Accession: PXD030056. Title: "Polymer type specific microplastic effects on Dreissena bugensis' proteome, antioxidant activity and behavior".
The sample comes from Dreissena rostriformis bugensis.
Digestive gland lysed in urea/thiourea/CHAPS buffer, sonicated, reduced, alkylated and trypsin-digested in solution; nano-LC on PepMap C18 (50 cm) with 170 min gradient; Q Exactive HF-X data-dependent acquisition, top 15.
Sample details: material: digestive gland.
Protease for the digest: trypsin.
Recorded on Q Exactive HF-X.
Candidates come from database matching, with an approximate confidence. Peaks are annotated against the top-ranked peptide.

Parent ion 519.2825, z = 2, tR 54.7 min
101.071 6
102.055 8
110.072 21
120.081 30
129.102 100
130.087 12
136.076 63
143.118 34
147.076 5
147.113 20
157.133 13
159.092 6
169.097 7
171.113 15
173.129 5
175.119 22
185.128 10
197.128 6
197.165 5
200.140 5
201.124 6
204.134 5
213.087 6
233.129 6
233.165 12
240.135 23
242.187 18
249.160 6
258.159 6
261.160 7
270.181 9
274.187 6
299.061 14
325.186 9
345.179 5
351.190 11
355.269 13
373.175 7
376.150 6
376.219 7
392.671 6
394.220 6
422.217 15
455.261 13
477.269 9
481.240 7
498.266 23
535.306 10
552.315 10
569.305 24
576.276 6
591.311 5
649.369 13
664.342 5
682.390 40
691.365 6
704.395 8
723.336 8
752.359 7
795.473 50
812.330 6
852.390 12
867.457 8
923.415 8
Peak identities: 147.113 (y(1) +K) | 204.134 (y(2) +G) | 376.219 (y(4) +TA) | 477.269 (y(5) +T) | 704.395 (y(7) +NL) | 867.457 (y(8) +Y) | 171.113 (b(2) +VA) | 129.102 (y(1)-H2O) | 130.087 (y(1)-NH3) | 143.118 (a(2)) | 136.076 (imm(Y))
Potential peptides: {"VAYNLTTAGK": "90%"}
Cleavages seen: 6 of 9
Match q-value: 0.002
Termini: one end was not made by the enzyme